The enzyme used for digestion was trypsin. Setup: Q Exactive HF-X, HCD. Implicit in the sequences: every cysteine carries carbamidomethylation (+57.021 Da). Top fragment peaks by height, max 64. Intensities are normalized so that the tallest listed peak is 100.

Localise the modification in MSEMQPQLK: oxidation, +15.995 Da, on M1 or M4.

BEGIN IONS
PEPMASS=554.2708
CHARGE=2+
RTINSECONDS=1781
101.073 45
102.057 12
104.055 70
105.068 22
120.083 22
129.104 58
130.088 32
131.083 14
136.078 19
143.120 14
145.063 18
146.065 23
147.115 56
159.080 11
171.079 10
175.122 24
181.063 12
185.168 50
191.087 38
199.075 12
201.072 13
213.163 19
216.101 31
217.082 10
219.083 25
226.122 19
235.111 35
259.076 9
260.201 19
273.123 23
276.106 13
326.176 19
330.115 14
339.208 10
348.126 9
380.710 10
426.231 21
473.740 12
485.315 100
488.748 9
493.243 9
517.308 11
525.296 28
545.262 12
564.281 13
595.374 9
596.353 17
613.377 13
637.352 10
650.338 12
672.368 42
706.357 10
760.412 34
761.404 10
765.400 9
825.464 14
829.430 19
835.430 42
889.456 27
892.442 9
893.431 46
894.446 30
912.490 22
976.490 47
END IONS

The fragment evidence, y(6) at 760.412, y(7) at 889.456 and y(8) at 976.490, agrees with M4 but not with M1. The site is M4, and the peptide is written MSEM(ox)QPQLK.

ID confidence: 99%
Annotated peaks:
| m/z | ion |
|---|---|
| 147.12 | y(1) |
| 260.20 | y(2) |
| 485.32 | y(4) |
| 613.38 | y(5) |
| 760.41 | y(6) |
| 380.71 | y(6)++ |
| 889.46 | y(7) |
| 976.49 | y(8) |
| 488.75 | y(8)++ |
| 219.08 | b(2) |
| 348.13 | b(3) |
| 129.10 | y(1)-H2O |
| 130.09 | y(1)-NH3 |
| 596.35 | y(5)-NH3 |
| 825.46 | y(7)-CH4SO |
| 912.49 | y(8)-CH4SO |
| 201.07 | b(2)-H2O |
| 330.12 | b(3)-H2O |
| 191.09 | a(2) |
| 545.26 | precursor-H2O++ |
| 339.21 | PQL internal |
| 101.07 | immonium Q |
| 102.06 | immonium E |
| 104.06 | immonium M |